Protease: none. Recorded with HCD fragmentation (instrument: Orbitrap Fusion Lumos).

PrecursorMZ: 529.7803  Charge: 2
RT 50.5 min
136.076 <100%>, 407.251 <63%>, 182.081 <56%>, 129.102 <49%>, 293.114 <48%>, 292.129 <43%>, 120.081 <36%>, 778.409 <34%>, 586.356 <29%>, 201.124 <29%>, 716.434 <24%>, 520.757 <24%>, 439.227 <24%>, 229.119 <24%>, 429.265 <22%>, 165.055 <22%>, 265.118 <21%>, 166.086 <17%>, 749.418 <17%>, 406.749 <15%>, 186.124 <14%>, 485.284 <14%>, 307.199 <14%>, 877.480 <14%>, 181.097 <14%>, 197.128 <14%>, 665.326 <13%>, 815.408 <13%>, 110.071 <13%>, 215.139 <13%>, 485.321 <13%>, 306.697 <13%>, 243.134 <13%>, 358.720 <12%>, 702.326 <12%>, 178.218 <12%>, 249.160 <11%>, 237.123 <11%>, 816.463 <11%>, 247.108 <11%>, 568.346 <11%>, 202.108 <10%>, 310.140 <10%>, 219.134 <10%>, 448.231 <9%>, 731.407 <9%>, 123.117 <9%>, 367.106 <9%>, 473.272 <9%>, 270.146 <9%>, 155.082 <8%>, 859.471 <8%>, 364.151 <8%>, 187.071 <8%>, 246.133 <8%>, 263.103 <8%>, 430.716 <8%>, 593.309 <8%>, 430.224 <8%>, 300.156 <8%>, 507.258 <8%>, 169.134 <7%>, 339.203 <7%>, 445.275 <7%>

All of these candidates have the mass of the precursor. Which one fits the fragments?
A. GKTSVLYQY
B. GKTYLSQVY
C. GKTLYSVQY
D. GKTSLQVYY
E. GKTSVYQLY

A; GKTSVLYQY. Ion types: b and y; matched: 7 for A, 4 for B, 5 for C, 3 for D and 4 for E.

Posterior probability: 99%
Peak labels: 182.08 (y1), 310.14 (y2), 186.12 (b2), 473.27 (b5), 586.36 (b6), 749.42 (b7), 877.48 (b8), 292.13 (y2-H2O), 293.11 (y2-NH3), 270.15 (b3-NH3), 568.35 (b6-H2O), 731.41 (b7-H2O), 859.47 (b8-H2O), 445.28 (a5), 136.08 (imm. Y)